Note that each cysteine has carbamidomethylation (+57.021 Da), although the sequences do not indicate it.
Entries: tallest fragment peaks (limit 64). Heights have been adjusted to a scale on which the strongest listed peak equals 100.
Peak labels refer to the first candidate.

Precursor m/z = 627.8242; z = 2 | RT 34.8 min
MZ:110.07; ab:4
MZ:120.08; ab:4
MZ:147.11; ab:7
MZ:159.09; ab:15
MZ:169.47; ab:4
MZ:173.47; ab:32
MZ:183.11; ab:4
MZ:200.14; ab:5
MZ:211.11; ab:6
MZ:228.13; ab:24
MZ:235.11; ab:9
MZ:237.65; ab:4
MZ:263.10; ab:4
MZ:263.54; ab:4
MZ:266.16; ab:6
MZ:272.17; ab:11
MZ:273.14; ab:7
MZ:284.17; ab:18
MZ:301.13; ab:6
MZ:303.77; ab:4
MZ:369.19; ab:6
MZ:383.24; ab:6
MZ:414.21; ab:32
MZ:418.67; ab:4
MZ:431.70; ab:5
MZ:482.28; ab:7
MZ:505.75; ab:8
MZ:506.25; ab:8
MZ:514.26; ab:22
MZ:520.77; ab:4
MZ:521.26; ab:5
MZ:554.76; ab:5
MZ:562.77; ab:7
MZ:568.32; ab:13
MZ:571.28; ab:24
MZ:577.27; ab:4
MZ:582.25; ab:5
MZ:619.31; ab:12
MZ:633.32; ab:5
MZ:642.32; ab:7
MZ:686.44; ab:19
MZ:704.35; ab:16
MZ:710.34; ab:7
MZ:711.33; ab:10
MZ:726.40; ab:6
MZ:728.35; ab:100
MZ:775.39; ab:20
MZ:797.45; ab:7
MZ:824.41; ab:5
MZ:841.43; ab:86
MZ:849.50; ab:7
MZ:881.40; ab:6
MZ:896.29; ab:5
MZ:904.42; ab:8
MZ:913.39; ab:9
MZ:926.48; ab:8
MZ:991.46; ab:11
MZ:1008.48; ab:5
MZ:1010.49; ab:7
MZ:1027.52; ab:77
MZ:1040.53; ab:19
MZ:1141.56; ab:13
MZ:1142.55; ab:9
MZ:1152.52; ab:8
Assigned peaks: 110.07 H immonium | 147.11 y1 | 159.09 W immonium | 200.14 a2 | 211.11 b2-NH3 | 228.13 b2 | 266.16 y2-H2O | 273.14 internal-NW-CO | 284.17 y2 | 301.13 internal-NW | 383.24 y3 | 414.21 b3 | 505.75 y8-NH3(2+) | 506.25 y8-NH3(2+) iso1 | 514.26 y8(2+) | 562.77 y9-NH3(2+) | 568.32 y5 | 571.28 y9(2+) | 619.31 parent-NH3(2+) | 711.33 y6-NH3 | 728.35 y6 | 824.41 y7-NH3 | 841.43 y7 | 1010.49 y8-NH3 | 1027.52 y8 | 1141.56 y9
Possible peptides:
1. INWICNAVHK (firm)
Molecular formula: C56H87N17O14S; Mass error: -0.1 ppm; Matched intensity: 63%; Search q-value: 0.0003; Source protein: Ribosomal protein L15 (rpl15a, B6K5E4); Species: Schizosaccharomyces japonicus; Residues the ladder does not order: N6-A7

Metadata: Taxon: Schizosaccharomyces japonicus. Conditions of this sample: material: vegetative cells; genotype: Pab2-TurboID fusion; treatment: bait: Pab2-TurboID proximity labeling; extract: streptavidin enrichment of biotinylated proteins. Proteins were proteolysed with trypsin. Instrument used: Orbitrap Fusion. Fragmentation used: HCD.